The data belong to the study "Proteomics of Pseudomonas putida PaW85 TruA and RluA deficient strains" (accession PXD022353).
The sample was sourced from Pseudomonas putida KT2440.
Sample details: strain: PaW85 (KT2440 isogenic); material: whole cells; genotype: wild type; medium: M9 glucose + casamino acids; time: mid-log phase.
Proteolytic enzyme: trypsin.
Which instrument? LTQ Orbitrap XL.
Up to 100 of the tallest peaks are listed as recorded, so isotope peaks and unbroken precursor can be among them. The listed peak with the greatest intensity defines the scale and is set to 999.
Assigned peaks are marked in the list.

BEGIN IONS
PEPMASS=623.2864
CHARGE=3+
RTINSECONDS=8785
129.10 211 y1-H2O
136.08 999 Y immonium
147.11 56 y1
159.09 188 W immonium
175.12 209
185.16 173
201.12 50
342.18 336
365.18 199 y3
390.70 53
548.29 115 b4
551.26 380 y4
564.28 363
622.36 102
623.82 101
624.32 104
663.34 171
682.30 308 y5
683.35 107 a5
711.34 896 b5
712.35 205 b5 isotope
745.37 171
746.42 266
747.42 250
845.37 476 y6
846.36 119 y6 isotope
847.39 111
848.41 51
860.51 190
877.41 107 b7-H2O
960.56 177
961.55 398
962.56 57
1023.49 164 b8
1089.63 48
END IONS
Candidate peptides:
  YVREYPSQYMWSMK (prob. 99%)
Theoretical neutral mass: 1866.8433 Da
Bond coverage: 7 of 13
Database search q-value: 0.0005
Protein: Lipid A biosynthesis lauroyl acyltransferase (PP_0063, Q88RR6)
Organism: Pseudomonas putida
Measured neutral mass: 1866.837 Da
Order not shown by the fragments: Y1-E4, P6-Q8, S12-M13